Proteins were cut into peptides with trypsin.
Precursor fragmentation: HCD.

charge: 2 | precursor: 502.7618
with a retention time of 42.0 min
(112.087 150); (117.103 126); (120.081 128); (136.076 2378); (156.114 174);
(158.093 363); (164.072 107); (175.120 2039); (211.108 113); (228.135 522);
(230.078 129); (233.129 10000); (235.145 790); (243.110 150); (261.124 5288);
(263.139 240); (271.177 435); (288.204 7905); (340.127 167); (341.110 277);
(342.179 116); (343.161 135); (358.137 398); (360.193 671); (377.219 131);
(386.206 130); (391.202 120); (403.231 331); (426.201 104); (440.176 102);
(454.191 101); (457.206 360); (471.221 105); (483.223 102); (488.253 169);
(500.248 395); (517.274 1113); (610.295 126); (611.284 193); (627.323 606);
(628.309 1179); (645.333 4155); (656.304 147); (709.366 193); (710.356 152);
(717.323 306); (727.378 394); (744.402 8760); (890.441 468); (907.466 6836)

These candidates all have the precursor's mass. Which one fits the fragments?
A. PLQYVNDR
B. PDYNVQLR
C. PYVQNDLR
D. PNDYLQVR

Answer: C, PYVQNDLR.

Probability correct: 0.99
Matched peaks: {"imm R-17": 112.087, "imm Y": 136.076, "y1-17": 158.093, "y1": 175.120, "internal VQ": 228.135, "internal ND": 230.078, "a2": 233.129, "internal YV-28": 235.145, "internal QN": 243.110, "b2": 261.124, "internal YV": 263.139, "y2-17": 271.177, "y2": 288.204, "b3-18": 342.179, "internal NDL": 343.161, "internal QND": 358.137, "b3": 360.193, "y3-17": 386.206, "y3": 403.231, "internal VQND": 457.206, "b4-17": 471.221, "b4": 488.253, "y4-17": 500.248, "y4": 517.274, "y5-18": 627.323, "y5-17": 628.309, "y5": 645.333, "b6": 717.323, "y6-17": 727.378, "y6": 744.402, "y7-17": 890.441, "y7": 907.466}